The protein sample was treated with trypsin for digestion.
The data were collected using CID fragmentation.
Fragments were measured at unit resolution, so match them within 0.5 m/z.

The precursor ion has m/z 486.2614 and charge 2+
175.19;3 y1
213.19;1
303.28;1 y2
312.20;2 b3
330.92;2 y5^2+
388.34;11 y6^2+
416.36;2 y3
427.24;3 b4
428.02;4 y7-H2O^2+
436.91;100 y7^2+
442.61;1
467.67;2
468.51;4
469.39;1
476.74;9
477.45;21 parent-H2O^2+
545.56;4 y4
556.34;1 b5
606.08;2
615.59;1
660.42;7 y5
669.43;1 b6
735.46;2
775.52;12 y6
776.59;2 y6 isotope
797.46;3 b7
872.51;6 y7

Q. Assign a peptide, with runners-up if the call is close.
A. VPDDELKR (high, 99%)

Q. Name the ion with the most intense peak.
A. Assignment for m/z 436.91: y7^2+, i.e. the last 7 residues (PDDELKR), charge 2+.

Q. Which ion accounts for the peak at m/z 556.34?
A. m/z: 556.34 | Ion: b5 | Description: the first 5 residues (VPDDE), charge 1+

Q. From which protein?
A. Uncharacterized protein (A0A8W8M9W7), residues 206 to 213 (not unique: other genes encoding it, 1).

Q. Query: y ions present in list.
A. y1, y2, y3, y4, y5, y6 and y7.